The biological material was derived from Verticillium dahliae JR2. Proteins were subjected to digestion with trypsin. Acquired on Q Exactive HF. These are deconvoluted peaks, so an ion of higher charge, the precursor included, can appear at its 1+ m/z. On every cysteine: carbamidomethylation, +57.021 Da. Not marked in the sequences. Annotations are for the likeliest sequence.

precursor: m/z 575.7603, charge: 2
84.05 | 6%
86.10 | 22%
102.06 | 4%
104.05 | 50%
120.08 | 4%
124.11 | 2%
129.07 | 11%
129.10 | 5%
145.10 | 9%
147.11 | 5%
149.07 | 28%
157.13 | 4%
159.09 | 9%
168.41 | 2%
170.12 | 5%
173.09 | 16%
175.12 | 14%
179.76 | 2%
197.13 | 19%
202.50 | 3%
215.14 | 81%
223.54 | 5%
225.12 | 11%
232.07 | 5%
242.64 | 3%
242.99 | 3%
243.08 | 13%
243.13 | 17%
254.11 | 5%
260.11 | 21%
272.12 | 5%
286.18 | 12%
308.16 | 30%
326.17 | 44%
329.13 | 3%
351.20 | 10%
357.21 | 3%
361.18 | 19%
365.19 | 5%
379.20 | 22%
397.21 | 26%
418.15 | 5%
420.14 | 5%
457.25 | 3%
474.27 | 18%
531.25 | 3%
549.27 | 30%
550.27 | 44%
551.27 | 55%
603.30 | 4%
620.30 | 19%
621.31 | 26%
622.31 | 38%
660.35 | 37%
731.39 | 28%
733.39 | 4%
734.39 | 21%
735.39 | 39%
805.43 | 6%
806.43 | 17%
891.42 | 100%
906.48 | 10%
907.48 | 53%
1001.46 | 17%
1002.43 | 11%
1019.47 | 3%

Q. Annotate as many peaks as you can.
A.
* 175.12 = y1
* 361.18 = y3
* 474.27 = y4
* 660.35 = y5
* 731.39 = y6
* 891.42 = y7
* 1019.47 = y8
* 260.11 = b2
* 420.14 = b3
* 457.25 = y4-NH3
* 1001.46 = y8-H2O
* 243.08 = b2-NH3
* 418.15 = internal CAW
* 84.05 = imm E-H2O
* 86.10 = imm L/I
* 102.06 = imm E
* 104.05 = imm M
* 159.09 = imm W

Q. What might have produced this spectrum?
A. MQCAWLGER
Assignment confidence: confident